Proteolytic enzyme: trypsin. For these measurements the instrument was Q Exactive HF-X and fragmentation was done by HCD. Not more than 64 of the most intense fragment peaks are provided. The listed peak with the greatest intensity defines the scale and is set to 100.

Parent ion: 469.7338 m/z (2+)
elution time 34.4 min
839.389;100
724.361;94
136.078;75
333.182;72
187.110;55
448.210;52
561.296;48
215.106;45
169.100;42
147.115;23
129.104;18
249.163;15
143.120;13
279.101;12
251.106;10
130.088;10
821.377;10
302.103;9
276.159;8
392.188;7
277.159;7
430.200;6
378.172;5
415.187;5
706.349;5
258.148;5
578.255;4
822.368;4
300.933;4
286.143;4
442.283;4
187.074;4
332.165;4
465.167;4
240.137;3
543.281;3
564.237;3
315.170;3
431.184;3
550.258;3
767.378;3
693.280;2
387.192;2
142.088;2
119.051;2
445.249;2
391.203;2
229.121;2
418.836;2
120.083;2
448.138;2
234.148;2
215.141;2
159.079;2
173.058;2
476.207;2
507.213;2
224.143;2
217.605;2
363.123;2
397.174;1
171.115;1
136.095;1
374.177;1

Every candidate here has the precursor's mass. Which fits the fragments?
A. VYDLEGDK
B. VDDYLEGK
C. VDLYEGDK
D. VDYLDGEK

D, peptide VDYLDGEK.

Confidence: near certain, 99%
Fragment annotation: y(1)-H2O 129.104, y(1)-NH3 130.088, immonium Y 136.078, y(1) 147.115, GE-CO internal 159.079, DG internal 173.058, GE internal 187.074, a(2) 187.110, b(2) 215.106, LD internal 229.121, YL-CO internal 249.163, DY-CO internal 251.106, y(2)-H2O 258.148, y(2) 276.159, YL internal 277.159, DY internal 279.101, LDG internal 286.143, DGE internal 302.103, y(3)-H2O 315.170, y(3) 333.182, b(3) 378.172, DYL internal 392.188, LDGE internal 415.187, y(4)-H2O 430.200, y(4)-NH3 431.184, y(4) 448.210, DYLD internal 507.213, y(5)-H2O 543.281, y(5) 561.296, y(6)-H2O 706.349, y(6) 724.361, y(7)-H2O 821.377, y(7)-NH3 822.368, y(7) 839.389